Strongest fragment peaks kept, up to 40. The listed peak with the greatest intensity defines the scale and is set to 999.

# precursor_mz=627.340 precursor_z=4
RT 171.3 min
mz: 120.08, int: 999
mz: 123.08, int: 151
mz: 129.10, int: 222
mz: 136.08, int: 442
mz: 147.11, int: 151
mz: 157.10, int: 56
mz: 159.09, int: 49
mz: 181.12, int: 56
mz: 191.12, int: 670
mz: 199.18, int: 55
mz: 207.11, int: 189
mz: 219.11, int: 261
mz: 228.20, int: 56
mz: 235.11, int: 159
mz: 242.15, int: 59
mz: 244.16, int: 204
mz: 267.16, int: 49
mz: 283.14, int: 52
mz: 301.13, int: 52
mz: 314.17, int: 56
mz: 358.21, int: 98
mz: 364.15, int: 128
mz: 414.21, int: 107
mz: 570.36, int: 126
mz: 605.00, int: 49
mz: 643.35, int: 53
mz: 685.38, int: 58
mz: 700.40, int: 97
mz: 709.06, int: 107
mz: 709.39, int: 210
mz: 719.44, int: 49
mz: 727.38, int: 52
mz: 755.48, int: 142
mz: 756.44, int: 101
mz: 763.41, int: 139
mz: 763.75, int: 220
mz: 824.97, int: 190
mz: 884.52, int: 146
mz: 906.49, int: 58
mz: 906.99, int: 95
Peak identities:
755.48 y7
884.52 y8
643.35 y12 2+
756.44 y14 2+
824.97 y15 2+
906.49 y16 2+
685.38 y18 3+
709.06 y19 3+
763.41 y20 3+
219.11 b2
191.12 a2
207.11 YA-CO internal
235.11 YA internal
301.13 YH internal
364.15 YAE internal
414.21 LYH internal
120.08 immonium F
136.08 immonium Y
709.39 y19 3+ isotope
763.75 y20 3+ isotope
906.99 y16 2+ isotope
Rank 1: AFYAELYHIISSNLEKIVNPKG (very likely, 90%)
Modified residues: none
Calculated monoisotopic mass: 2505.3268 Da
Share of listed intensity explained: 73%
Bonds covered: 9 of 21
From protein: Proteasome activator complex subunit 2 (PSME2, Q9UL46)
Organism: Homo sapiens
Precursor neutral mass: 2505.331 Da

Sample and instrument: Organism(s): Homo sapiens. Acquired with HCD fragmentation.